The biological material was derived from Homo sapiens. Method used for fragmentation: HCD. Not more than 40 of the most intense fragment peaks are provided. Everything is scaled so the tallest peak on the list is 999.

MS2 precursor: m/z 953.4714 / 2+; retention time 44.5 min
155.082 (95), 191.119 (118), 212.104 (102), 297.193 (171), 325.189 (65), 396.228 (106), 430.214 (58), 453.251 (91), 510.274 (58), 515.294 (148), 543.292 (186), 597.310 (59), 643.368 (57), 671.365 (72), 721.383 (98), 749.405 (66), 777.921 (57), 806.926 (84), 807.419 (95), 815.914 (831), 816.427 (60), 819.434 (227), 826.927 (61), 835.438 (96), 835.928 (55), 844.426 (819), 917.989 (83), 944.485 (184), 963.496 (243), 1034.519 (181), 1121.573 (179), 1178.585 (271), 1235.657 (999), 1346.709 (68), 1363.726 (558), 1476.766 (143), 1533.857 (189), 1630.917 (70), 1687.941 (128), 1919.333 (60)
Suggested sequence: AFGPGLQGGSAGSPARFTID, probability 90%
Mods: none
Molecular formula: C84H128N24O27
Calculated monoisotopic mass: 1904.9381 Da
Organism: Homo sapiens
Measured neutral mass: 1904.928 Da
Order not fixed by the main ion series: A1-F2, P4-G5, Q7-G8, G12-S13, P14-D20
Explained peaks: GP internal (155.082), a2 (191.119), GPG internal (212.104), GPGL internal (325.189), PGLQ internal (396.228), b5 (430.214), b6 (543.292), y17^2 (815.914), y7 (819.434), y18^2 (844.426), precursor-18^2 (944.485), y9 (963.496), y10 (1034.519), y11 (1121.573), y12 (1178.585), y15 (1476.766)